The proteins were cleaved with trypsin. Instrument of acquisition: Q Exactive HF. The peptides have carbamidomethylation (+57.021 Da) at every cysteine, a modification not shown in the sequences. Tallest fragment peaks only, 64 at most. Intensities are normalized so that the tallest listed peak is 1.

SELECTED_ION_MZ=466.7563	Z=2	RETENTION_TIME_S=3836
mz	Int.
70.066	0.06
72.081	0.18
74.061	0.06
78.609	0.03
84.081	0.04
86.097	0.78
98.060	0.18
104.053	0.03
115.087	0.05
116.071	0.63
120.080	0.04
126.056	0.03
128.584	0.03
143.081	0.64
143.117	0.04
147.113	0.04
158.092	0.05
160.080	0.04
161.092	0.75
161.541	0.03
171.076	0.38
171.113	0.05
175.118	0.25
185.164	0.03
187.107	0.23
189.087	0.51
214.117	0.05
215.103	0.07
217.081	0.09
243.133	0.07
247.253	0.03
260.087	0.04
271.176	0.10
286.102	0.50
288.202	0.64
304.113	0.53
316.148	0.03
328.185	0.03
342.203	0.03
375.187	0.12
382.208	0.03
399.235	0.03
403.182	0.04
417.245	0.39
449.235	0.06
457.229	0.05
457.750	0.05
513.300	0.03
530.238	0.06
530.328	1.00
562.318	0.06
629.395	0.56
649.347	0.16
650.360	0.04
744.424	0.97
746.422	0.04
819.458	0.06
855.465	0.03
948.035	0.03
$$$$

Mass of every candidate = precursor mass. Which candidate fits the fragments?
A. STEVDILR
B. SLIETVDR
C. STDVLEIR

It is C, STDVLEIR. Matched b and y ions per candidate: 4 for A, 1 for B and 9 for C.

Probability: 0.99
Fragment assignments: {"y1": 175.12, "y2": 288.20, "y3": 417.25, "y4": 530.33, "y5": 629.40, "y6": 744.42, "b2": 189.09, "b3": 304.11, "b4": 403.18, "y1-NH3": 158.09, "y2-NH3": 271.18, "y3-H2O": 399.24, "y4-NH3": 513.30, "b2-H2O": 171.08, "b3-H2O": 286.10, "a2": 161.09, "a4": 375.19, "precursor-H2O++": 457.75, "DV-CO internal": 187.11, "DV internal": 215.10, "TD internal": 217.08, "LE internal": 243.13, "TDV internal": 316.15, "DVL internal": 328.19, "VLE internal": 342.20, "DVLE internal": 457.23, "imm V": 72.08, "imm T": 74.06, "imm L/I": 86.10}
Likely also present: LGISLSGTGK [z=2] - y1 147.11, b2 171.11, y5 449.24, y6 562.32, y7 649.35, y9 819.46